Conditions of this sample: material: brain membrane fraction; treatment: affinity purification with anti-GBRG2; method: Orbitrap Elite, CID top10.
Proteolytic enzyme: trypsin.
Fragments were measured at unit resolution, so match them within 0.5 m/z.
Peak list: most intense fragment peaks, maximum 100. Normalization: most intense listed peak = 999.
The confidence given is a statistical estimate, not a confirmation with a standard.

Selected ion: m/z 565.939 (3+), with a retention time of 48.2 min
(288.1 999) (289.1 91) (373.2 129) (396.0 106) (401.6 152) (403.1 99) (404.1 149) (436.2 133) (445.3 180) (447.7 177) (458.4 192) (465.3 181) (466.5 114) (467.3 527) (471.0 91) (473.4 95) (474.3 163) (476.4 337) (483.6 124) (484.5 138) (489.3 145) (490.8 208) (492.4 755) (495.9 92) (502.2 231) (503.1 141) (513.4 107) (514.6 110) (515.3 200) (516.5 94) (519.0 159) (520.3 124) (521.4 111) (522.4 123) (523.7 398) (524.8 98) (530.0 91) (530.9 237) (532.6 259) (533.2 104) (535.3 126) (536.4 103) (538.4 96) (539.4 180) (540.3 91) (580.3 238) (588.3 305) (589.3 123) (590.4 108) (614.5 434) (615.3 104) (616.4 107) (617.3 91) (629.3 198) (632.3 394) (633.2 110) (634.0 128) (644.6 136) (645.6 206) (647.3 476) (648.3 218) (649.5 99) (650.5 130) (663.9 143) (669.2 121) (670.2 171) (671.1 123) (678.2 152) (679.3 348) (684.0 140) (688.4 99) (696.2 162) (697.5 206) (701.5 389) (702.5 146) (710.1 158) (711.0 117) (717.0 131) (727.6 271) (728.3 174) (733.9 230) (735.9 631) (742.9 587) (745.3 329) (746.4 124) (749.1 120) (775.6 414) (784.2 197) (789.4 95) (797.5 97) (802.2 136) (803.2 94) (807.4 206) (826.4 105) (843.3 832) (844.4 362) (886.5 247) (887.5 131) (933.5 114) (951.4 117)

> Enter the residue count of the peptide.
It has 15 residues.

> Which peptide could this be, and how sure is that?
QENFILGSC[Carbamidomethyl]GTDQVK
P(correct): 99%

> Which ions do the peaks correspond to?
- y(7)++, 404.1
- b(8)++, 445.3
- y(8)++, 447.7
- y(9)++, 476.4
- y(4), 489.3
- b(5), 632.3
- b(5) iso1, 633.2
- y(6), 647.3
- y(6) iso1, 648.3
- b(6), 745.3
- b(6) iso1, 746.4
- b(14)++, 775.6
- b(7), 802.2
- y(7), 807.4
- y(9), 951.4

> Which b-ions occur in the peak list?
b5, b6, b7, b8 and b14.